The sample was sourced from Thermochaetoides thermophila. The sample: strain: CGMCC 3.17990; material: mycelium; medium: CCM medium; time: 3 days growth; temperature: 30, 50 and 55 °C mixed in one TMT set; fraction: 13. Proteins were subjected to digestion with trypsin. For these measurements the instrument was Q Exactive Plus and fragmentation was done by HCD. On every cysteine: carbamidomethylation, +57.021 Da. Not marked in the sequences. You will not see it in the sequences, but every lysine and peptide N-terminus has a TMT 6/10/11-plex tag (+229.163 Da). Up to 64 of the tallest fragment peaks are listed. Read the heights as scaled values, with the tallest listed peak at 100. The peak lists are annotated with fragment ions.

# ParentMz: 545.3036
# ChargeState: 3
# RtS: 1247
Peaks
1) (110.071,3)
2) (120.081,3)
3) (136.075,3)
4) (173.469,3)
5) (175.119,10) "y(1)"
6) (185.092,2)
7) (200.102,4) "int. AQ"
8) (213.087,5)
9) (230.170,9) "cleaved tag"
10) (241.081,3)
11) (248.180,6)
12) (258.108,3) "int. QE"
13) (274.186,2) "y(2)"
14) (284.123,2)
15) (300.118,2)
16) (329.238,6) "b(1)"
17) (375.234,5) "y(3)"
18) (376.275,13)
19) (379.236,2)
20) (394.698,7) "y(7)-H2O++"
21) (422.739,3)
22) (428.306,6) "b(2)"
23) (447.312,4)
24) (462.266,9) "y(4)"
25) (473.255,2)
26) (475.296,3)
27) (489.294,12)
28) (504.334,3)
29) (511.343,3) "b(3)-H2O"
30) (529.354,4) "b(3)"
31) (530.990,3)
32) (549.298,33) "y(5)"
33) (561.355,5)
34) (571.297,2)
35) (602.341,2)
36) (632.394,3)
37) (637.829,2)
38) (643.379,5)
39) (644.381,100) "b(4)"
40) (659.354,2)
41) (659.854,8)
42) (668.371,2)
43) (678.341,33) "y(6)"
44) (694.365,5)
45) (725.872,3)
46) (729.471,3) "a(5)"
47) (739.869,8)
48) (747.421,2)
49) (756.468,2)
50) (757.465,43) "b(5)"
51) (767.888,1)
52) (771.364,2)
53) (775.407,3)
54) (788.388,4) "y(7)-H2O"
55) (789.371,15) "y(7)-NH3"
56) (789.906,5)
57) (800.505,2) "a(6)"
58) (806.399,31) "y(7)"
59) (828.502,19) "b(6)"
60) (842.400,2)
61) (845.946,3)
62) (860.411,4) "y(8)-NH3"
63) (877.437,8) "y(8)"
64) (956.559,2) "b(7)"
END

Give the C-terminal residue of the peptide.
Residue: arginine (R).

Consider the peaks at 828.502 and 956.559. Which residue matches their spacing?
The difference is 128.057, which corresponds to glutamine (Q), residue mass 128.059.

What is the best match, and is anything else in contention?
1. VVTDLAQESSTVR	99%

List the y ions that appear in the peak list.
y1, y2, y3, y4, y5, y6, y7 and y8.

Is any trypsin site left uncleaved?
There are none.